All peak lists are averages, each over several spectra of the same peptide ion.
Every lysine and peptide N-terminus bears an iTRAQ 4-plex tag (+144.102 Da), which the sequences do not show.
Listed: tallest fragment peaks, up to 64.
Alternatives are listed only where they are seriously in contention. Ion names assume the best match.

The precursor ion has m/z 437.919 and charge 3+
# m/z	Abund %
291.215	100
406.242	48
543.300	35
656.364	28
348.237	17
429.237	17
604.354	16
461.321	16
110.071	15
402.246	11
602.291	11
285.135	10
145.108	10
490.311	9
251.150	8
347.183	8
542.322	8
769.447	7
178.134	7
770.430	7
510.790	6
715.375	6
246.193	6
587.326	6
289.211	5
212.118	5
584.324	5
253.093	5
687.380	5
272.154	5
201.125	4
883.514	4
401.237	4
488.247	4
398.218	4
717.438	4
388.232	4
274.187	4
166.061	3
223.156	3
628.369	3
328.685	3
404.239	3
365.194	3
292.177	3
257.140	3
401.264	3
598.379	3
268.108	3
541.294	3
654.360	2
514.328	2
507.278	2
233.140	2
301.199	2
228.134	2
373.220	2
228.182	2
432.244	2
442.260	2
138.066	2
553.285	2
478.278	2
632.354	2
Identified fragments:
110.07 → H immonium
145.11 → cleaved tag
223.16 → internal-HL-CO
228.13 → internal-LN
251.15 → internal-HL
253.09 → internal-HD
272.15 → y3++
274.19 → y1-NH3
291.22 → y1
292.18 → b1
328.69 → b4++
365.19 → internal-HLN
388.23 → y2-H2O
401.24 → a2
406.24 → y2
429.24 → b2
432.24 → precursor-NH3+++
442.26 → y6++
478.28 → internal-HLNL
510.79 → y7++
514.33 → a3
542.32 → b3
543.30 → y3
628.37 → a4
656.36 → b4
769.45 → b5
770.43 → y5
883.51 → y6
Likeliest peptide: FHLNLHDK
Confidence in the match: 99%
Share of listed intensity explained: 63% | Bond coverage: 7 of 7 | Residues whose order the peaks leave open: none

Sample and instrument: The sample material stems from Plasmodium falciparum. The peptide ions were fragmented by HCD.